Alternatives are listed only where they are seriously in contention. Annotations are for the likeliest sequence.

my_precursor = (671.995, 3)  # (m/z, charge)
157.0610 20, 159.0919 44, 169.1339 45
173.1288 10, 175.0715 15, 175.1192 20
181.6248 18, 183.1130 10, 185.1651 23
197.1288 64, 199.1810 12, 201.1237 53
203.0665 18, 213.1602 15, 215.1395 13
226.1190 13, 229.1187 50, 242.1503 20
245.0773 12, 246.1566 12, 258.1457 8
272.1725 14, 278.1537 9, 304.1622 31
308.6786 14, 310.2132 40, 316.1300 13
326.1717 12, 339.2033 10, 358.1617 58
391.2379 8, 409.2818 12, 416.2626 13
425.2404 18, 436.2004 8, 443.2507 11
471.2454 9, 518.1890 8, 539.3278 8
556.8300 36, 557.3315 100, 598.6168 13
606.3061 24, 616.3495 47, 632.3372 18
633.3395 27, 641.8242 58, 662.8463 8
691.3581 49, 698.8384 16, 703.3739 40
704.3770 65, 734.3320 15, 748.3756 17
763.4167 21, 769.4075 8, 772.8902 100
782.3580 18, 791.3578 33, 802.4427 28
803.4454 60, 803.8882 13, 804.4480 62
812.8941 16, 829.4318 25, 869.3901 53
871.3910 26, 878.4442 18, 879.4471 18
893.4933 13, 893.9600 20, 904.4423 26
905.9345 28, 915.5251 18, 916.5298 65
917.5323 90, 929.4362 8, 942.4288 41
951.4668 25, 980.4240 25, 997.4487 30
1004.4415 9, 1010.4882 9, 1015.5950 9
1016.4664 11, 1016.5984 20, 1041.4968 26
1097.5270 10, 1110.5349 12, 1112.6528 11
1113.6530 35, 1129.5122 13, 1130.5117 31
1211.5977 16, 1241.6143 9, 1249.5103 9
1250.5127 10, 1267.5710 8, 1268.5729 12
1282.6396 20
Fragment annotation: y6 = 782.3580; y7 +S = 869.3901; y8 +Q = 997.4487; y9 +I = 1110.5349; b2 +LQ = 242.1503; b6 = 791.3578; b7 +I = 904.4423; y2-H2O = 258.1457; y8-NH3 = 980.4240; y15-NH3^2+ = 942.4288
Peptide: LQQYEEIIQSTEEFEK 90%
Mods: none
Molecular formula: C89H136N20O33
Share of listed intensity explained: 11%
Backbone bonds with an ion: 6 of 15
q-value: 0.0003
Source protein: Centromere/kinetochore protein zw10 homolog (Zw10, G3ILM5)
Protein's organism: Cricetulus griseus
Precursor neutral mass: 2012.963 Da
Order taken from the database: L1-Q2, Q3-E6, T11-K16
Probably co-isolated: SDWEVKEEMDFPQLMK, charge 3, m/z 671.31; its peaks: b2 = 203.0665; y2 = 278.1537; y3 = 391.2379; b4 = 518.1890; y5 = 616.3495; y6 = 763.4167; y7 = 878.4442; b10 = 1249.5103; y10 = 1267.5710

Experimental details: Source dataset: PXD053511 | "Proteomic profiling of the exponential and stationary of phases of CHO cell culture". organism=Cricetulus griseus. Sample conditions: strain: CHO-K1GS (non-antibody producing); material: cell pellet; medium: CD FortiCHO with 4 mM L-glutamine; treatment: cycloheximide before harvest; dose: 100 µg/ml for 5 min; time: 96 h (exponential phase). The digestion used trypsin. The measurements used Orbitrap Eclipse as the mass spectrometer and HCD for fragmentation.